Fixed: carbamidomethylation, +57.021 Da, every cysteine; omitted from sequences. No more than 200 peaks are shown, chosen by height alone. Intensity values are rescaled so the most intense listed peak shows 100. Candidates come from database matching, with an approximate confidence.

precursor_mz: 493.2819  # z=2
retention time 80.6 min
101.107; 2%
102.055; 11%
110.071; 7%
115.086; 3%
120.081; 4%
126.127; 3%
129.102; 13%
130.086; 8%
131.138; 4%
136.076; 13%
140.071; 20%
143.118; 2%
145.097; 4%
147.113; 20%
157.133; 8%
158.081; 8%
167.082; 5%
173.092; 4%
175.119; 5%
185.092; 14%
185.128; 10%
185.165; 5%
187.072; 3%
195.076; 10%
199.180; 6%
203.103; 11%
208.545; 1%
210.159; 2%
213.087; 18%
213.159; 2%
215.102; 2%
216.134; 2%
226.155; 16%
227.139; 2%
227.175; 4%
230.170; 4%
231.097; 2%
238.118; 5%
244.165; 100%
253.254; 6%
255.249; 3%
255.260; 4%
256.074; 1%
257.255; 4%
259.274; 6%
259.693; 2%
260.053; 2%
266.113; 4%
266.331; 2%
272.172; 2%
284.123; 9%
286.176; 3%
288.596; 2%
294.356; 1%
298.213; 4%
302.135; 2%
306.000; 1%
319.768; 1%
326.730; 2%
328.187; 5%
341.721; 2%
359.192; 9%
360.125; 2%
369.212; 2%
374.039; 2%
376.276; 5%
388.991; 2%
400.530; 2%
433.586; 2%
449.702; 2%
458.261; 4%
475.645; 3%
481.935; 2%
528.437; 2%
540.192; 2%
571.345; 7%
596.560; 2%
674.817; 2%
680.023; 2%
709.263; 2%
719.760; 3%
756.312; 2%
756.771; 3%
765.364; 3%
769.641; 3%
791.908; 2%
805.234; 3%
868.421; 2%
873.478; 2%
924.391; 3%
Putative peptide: ETALLVDPK (almost certain, 99%)
PTMs: none | Calculated mass: 984.5492 Da | Error: +0.1 ppm | Explained intensity: 57% | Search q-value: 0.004 | Protein match: Aminopeptidase (MGAL_10B019629, A0A8B6D196) | Position in protein: 355-363 | Order not shown by the fragments: E1-T2
Ions assigned:
- imm. K, 101.11
- a1, 102.06
- y1-H2O, 129.10
- y1-NH3, 130.09
- internal TA-CO, 145.10
- y1, 147.11
- internal AL-CO, 157.13
- internal TA, 173.09
- internal AL, 185.13
- internal LV-CO, 185.17
- internal LL-CO, 199.18
- a2, 203.10
- b2-H2O, 213.09
- internal LV, 213.16
- internal VD, 215.10
- y2-H2O, 226.16
- y2-NH3, 227.14
- internal LL, 227.18
- b2, 231.10
- y2, 244.17
- b3-H2O, 284.12
- y5++, 286.18
- internal ALL, 298.21
- b3, 302.14
- internal LVD, 328.19
- y3, 359.19
- y4, 458.26
- y5, 571.35

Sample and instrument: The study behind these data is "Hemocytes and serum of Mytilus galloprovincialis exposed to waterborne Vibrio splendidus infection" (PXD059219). The sample derives from Mytilus galloprovincialis. Experimental condition: run type: fraction series; material: hemocytes; tmt mix: 5 control and 5 Vibrio splendidus infected pools; fraction: high pH fraction 1. Protein cleavage by trypsin. Instrument of acquisition: LTQ Orbitrap Elite.